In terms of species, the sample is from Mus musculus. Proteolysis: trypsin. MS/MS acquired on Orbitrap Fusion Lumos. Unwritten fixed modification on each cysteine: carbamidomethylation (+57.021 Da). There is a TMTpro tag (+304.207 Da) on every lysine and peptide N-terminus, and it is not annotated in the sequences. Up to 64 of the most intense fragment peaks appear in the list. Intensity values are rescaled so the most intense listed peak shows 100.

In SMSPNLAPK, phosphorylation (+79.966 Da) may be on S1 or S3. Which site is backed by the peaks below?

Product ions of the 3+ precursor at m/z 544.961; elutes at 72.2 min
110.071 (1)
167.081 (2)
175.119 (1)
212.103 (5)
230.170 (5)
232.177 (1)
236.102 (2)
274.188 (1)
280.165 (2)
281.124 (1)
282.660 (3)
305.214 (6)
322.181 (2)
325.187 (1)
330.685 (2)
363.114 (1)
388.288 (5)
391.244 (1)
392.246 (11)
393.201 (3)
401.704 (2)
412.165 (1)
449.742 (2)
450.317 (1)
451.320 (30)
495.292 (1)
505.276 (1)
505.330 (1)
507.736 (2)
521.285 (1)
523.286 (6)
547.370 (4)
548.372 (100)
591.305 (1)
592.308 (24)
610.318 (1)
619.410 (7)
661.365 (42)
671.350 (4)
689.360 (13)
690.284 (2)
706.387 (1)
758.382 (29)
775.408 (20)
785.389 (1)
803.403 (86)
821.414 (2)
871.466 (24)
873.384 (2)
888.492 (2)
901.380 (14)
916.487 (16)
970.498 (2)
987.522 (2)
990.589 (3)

The modification lies on S3, hence SMS(+79.97)PNLAPK. Compatible with b1 at 392.246 and b2 at 523.286: S3. Not compatible: S1.

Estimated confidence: 99%
Identified fragments:
mz,ion
548.372,y2
803.403,b5-H3PO4
451.320,y1
592.308,b3-H3PO4
916.487,b6-H3PO4
901.380,b5
689.360,b4-H3PO4
392.246,b1
619.410,y3
523.286,b2
305.214,intact tag
212.103,PN internal
987.522,b7-H3PO4
873.384,a5
690.284,b3
495.292,a2
325.187,PNL internal
505.276,b2-H2O